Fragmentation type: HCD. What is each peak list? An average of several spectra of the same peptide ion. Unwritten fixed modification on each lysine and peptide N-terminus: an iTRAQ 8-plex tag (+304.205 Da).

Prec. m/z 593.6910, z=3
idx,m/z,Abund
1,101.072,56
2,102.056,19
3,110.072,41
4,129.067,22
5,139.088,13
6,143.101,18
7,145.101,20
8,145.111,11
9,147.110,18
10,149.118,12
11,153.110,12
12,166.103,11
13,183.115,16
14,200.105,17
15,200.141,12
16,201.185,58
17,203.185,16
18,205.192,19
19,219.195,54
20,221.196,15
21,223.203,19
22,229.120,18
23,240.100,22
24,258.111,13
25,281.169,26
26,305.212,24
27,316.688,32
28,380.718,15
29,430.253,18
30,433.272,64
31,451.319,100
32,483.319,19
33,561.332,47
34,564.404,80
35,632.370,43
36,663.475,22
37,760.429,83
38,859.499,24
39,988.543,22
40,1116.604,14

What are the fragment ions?
| m/z | ion |
|---|---|
| 451.319 | y1 |
| 564.404 | y2 |
| 663.475 | y3 |
| 433.272 | b1 |
| 561.332 | b2 |
| 632.370 | b3 |
| 760.429 | b4 |
| 859.499 | b5 |
| 988.543 | b6 |
| 1116.604 | b7 |
| 200.105 | int QA |
| 229.120 | int VE |
| 240.100 | int EQ-H2O |
| 258.111 | int EQ |
| 101.072 | Imm-Q |
| 102.056 | Imm-E |
| 305.212 | whole tag |

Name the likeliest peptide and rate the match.
QQAQVEQVLK (99%)

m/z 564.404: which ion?
The peak at m/z 564.404 is assigned to y2, which represents the last 2 residues (LK), charge 1+.

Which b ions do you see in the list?
b1, b2, b3, b4, b5, b6 and b7.

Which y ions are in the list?
y1, y2 and y3.